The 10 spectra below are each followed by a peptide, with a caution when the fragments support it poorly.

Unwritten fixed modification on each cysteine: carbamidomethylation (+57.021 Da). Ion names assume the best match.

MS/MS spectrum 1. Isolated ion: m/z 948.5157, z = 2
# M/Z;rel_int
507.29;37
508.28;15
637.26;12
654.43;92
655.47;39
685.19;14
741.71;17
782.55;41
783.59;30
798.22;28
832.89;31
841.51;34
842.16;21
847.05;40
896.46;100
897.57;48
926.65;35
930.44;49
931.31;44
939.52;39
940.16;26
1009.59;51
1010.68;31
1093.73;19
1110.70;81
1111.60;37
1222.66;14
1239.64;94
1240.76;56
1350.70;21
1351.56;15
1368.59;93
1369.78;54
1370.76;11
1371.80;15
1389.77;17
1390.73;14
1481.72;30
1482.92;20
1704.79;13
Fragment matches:
- y7, 896.46
- y10, 1239.64
- y11, 1368.59
- y5, 654.43
- y9, 1110.70
- y10 13C, 1240.76
- y11 13C, 1369.78
- y8, 1009.59
- y7 13C, 897.57
- y6, 782.55
- y5 13C, 655.47
- p-18^2+, 939.52
- y9 13C, 1111.60
- y4, 507.29
- y14^2+, 841.51
- y8 13C, 1010.68
- y12, 1481.72
- y13^2+, 798.22
- y11-18, 1350.70
- y9-17, 1093.73
- b12, 1389.77
- y12^2+, 741.71
- b12-18, 1371.80
- y11-18 13C, 1351.56
- y4 13C, 508.28
- b12 13C, 1390.73
- y10-17, 1222.66
- y11^2+, 685.19
- b15-17, 1704.79
- y5-17, 637.26
Proposed sequence: LTSLLEETLNKFNFAR
Estimated confidence: near certain
Bond coverage: 11 of 15

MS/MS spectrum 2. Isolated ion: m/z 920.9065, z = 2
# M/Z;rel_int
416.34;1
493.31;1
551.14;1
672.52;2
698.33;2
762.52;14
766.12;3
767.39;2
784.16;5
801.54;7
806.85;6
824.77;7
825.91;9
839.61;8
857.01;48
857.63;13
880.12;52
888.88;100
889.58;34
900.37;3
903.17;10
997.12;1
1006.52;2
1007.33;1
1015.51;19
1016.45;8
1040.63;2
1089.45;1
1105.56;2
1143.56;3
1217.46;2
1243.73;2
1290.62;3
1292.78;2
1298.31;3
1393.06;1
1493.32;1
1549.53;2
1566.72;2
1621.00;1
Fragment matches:
- b8, 1015.51
- b8 13C, 1016.45
- b6, 801.54
- b7, 900.37
- b9, 1143.56
- b10, 1290.62
- b5, 672.52
- b12, 1566.72
- y5, 698.33
Proposed sequence: RQEEEEVDKM(+15.99)M(+15.99)EQK
Estimated confidence: very likely
Bond coverage: 7 of 13

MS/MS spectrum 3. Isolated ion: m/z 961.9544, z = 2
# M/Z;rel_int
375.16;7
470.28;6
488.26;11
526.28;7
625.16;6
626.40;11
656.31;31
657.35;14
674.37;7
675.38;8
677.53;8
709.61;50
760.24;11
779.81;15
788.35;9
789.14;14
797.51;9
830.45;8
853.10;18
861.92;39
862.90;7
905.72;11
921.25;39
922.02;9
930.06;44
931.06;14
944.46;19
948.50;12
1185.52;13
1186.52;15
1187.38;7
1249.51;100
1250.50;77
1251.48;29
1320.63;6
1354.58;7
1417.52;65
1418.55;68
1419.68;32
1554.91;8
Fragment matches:
- y11, 1249.51
- y11 13C, 1250.50
- y13 13C, 1418.55
- y13, 1417.52
- y13^2+, 709.61
- y16^2+, 861.92
- b7-18, 656.31
- y16-18^2+, 853.10
- b7-18 13C, 657.35
- y8, 948.50
- y17^2+, 905.72
- b5-18, 488.26
- y14^2+, 760.24
- y15^2+, 788.35
- b15-18, 1554.91
- b7, 674.37
- y11^2+, 625.16
- y12, 1320.63
Proposed sequence: ISFGTPAPGFSSM(+15.99)LYGM(+15.99)K
Estimated confidence: very likely
Bond coverage: 8 of 17

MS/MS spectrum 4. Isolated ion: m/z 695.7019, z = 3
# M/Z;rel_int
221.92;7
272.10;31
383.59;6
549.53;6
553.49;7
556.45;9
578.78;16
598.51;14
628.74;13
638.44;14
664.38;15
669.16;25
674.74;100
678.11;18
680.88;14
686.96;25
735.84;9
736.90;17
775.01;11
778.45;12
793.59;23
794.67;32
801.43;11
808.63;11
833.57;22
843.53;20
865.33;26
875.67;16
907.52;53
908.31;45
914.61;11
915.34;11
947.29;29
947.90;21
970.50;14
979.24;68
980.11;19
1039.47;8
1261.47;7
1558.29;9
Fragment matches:
- y17^2+, 979.24
- b16^2+, 907.52
- y2, 272.10
- y15^2+, 865.33
- b14^2+, 793.59
- y17-17^2+ or y17-18^2+, 970.50
- y11^2+, 628.74
- y14^2+, 808.63
- y16^2+, 914.61
Proposed sequence: KEVIM(+15.99)GRPGTVWTNVEPR
Estimated confidence: very likely
Bond coverage: 7 of 17

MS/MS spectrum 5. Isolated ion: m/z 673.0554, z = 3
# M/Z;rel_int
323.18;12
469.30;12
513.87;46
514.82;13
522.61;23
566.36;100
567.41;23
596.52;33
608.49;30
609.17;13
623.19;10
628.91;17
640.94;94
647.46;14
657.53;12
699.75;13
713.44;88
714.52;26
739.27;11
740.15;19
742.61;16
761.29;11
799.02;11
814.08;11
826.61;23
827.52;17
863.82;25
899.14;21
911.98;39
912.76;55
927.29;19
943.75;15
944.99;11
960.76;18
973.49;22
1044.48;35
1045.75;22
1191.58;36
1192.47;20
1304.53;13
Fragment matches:
- b10^2+ or y15^3+, 566.36
- b9-18^2+, 513.87
- b9, 1044.48
- y9 or y17^2+, 973.49
- b17-18^2+, 927.29
- y13^2+, 742.61
- b6, 647.46
Proposed sequence: AYSIVIRQISDLMGLIPK
Estimated confidence: toss-up

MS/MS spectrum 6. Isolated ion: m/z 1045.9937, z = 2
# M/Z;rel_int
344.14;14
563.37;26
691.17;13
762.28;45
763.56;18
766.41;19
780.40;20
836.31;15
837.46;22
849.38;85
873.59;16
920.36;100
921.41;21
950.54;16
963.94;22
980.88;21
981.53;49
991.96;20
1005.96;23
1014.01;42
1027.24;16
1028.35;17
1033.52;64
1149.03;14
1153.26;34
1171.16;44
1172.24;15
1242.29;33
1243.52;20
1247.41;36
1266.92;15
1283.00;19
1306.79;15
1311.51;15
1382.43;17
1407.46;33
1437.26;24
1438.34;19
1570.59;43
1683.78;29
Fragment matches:
- y9, 920.36
- y8, 849.38
- y10, 1033.52
- y7, 762.28
- y14, 1570.59
- y12, 1247.41
- y13, 1407.46
- b10, 1242.29
- y15, 1683.78
- y5, 563.37
- y9 13C, 921.41
- b12-18, 1382.43
- b11-18, 1311.51
- y6, 691.17
Proposed sequence: M(+15.99)M(+15.99)ILYCTLLASAQSEAEK
Estimated confidence: near certain
Bond coverage: 10 of 17

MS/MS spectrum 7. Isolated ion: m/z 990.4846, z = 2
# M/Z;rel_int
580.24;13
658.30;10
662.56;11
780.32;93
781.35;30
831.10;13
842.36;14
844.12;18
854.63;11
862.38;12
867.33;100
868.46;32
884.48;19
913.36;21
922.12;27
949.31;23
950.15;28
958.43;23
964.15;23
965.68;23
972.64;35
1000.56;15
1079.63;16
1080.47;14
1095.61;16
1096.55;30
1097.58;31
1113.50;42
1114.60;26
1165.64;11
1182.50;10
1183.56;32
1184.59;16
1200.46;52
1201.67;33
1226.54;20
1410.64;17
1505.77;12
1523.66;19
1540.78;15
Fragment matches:
- y8, 867.33
- y7, 780.32
- b11, 1200.46
- b10, 1113.50
- b11-17, 1183.56
- y8 13C, 868.46
- b10-17, 1096.55
- y7 13C, 781.35
- b10 13C, 1114.60
- y11, 1226.54
- y14, 1523.66
- b8-17, 884.48
- b13, 1410.64
- b10-18, 1095.61
- b11-17 13C, 1184.59
- b9, 1000.56
- y16^2+, 862.38
- b11-18, 1182.50
Proposed sequence: QEAKPEAFVLSPLEM(+15.99)SST
Estimated confidence: near certain
Bond coverage: 7 of 17

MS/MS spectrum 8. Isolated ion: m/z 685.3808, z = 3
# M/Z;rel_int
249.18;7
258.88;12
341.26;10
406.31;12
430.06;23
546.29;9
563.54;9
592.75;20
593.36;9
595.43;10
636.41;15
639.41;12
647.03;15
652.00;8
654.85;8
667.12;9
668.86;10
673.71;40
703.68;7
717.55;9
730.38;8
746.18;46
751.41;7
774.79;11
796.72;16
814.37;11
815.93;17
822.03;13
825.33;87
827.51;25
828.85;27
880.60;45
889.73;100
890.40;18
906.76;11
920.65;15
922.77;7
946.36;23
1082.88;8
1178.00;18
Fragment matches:
- y18^2+, 889.73
- y17^2+, 825.33
- y15^2+, 746.18
- y18-18^2+, 880.60
- y13^2+, 673.71
- y19^2+, 946.36
- b18^2+, 890.40
- y17-18^2+, 815.93
- y16^2+, 796.72
- b17^2+, 822.03
- b3, 406.31
- a6 or y18^3+, 593.36
- b5-18, 546.29
- y14^2+, 717.55
- a2, 249.18
Proposed sequence: YLEGTGSVAGVVLLPEGHKK
Estimated confidence: very likely
Bond coverage: 9 of 19

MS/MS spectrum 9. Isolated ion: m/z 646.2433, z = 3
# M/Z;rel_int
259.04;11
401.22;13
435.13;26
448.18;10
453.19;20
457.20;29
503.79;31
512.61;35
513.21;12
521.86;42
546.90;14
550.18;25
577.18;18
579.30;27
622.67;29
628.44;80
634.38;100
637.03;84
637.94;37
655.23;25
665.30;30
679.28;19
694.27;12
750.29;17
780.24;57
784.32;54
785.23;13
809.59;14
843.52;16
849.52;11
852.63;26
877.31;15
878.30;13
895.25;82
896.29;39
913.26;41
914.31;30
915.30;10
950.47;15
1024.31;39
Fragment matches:
- b11^2+, 637.03
- y9, 895.25
- y8, 780.24
- b7, 784.32
- b9^2+, 521.86
- b8, 913.26
- y10, 1024.31
- y9 13C, 896.29
- y10^2+, 512.61
- y7, 665.30
- b8 13C, 914.31
- b8^2+, 457.20
- b10^2+, 579.30
- y5, 435.13
- b16^2+, 852.63
- y6, 550.18
- b6, 655.23
- b4, 453.19
- y11^2+, 577.18
- b16-18^2+, 843.52
- y9-18, 877.31
- b7 13C, 785.23
- b12^2+, 694.27
- y9^2+, 448.18
Proposed sequence: HSLDSDEEEDDDDGGSSK
Estimated confidence: near certain
Bond coverage: 10 of 17

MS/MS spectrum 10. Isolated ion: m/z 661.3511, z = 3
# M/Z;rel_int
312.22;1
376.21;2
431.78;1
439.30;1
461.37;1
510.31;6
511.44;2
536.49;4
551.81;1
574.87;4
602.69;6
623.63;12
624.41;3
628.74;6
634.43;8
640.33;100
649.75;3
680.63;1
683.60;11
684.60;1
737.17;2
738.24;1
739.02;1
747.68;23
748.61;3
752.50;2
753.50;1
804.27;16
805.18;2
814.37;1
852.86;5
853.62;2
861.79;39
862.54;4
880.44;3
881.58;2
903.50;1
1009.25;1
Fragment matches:
- y10^2+, 640.33
- y14^2+, 861.79
- y12^2+, 747.68
- y13^2+, 804.27
- y5 or y15^3+, 623.63
- y11^2+, 683.60
- y4, 510.31
- y14^3+, 574.87
- y13^3+, 536.49
- y7, 880.44
- b3, 376.21
- b12^2+, 737.17
- y6, 752.50
- y4 13C, 511.44
- y7 13C, 881.58
- y6 13C, 753.50
Proposed sequence: LM(+15.99)DIKSRLEQEIATYR
Estimated confidence: near certain
Bond coverage: 8 of 15

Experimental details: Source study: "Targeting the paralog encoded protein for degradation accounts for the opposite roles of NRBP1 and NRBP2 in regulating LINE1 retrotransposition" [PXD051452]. organism=Homo sapiens. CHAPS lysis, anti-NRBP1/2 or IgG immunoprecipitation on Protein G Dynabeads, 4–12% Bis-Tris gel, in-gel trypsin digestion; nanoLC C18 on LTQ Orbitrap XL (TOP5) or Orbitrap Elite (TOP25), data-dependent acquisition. The peptides come from proteins digested with trypsin. Expect fragment mass errors of up to 0.5 m/z.